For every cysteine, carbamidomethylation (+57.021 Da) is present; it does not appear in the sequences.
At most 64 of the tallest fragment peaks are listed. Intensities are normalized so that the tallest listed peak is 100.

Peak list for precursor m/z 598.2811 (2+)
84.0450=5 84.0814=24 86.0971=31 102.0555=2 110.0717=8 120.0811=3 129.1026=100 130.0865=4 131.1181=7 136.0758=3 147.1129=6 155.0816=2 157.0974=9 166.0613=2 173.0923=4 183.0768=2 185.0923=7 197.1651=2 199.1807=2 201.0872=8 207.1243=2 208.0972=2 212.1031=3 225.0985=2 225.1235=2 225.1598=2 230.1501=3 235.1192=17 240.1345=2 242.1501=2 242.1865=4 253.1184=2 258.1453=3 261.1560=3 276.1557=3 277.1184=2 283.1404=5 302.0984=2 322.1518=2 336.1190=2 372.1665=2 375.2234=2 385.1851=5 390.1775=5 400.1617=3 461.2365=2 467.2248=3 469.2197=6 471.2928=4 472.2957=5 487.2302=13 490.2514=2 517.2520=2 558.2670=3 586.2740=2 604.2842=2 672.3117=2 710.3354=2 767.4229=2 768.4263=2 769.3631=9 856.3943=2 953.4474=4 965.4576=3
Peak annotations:
84.0450,immonium E-H2O
84.0814,immonium K-NH3
86.0971,immonium L/I
102.0555,immonium E
129.1026,y1-H2O
130.0865,y1-NH3
136.0758,immonium Y
147.1129,y1
225.1235,b2-NH3
242.1501,b2
258.1453,y2-H2O
276.1557,y2
375.2234,y3
490.2514,y4
710.3354,y6
Shortlist:
1. LQDEGYDVEK: probable, 90%
Elemental formula: C51H78N12O21; Mass error: +6.0 ppm; Matched intensity: 51%; Bond coverage: 6 of 9

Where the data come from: Taxonomy: Staphylococcus aureus. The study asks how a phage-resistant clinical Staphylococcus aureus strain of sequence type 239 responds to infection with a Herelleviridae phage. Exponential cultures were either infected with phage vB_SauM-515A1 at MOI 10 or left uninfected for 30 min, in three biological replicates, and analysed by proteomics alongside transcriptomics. Sample conditions: strain: SA191REV (sequence type 239); material: cells; medium: LB. Protein cleavage by trypsin. Tandem mass spectra were obtained on Q Exactive HF.